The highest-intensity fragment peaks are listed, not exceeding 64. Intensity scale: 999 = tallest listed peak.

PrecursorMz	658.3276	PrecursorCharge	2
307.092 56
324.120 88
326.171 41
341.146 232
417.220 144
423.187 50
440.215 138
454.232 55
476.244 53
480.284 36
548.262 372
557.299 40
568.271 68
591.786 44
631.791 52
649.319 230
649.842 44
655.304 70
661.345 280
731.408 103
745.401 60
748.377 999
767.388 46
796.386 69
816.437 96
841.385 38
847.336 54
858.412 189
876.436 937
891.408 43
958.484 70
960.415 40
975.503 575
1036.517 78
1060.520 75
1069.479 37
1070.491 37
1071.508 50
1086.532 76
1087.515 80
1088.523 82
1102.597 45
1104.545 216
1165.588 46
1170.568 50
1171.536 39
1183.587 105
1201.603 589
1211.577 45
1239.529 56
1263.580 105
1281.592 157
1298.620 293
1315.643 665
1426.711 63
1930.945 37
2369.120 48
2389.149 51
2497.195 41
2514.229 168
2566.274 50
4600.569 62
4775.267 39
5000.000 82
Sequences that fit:
* NPEVQSLMQNR	near certain, 99%
Chemical formula: C53H90N18O19S | Calculated mass: 1314.6350 Da | Intensity explained: 69% | Precursor neutral mass: 1314.641 Da | Residues whose order the peaks leave open: Q9-R11
Peak labels: 324.120 is b3-NH3 | 326.171 is int PEV | 341.146 is b3 | 417.220 is y3 | 423.187 is b4-NH3 | 440.215 is b4 | 454.232 is int PEVQ | 548.262 is y4 | 568.271 is b5 | 649.319 is p-H2O++ | 655.304 is b6 | 661.345 is y5 | 748.377 is y6 | 876.436 is y7 | 958.484 is y8-NH3 | 975.503 is y8 | 1086.532 is y9-H2O | 1087.515 is y9-NH3 | 1088.523 is y9-NH3 isotope | 1104.545 is y9 | 1183.587 is y10-H2O | 1201.603 is y10 | 1315.643 is p

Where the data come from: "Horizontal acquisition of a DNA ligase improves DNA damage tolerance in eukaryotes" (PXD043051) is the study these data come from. The sample was prepared from Adineta vaga. Conditions of this sample: material: whole animal soluble protein extract. Protein digestion was performed with trypsin. Spectrometer: timsTOF Pro.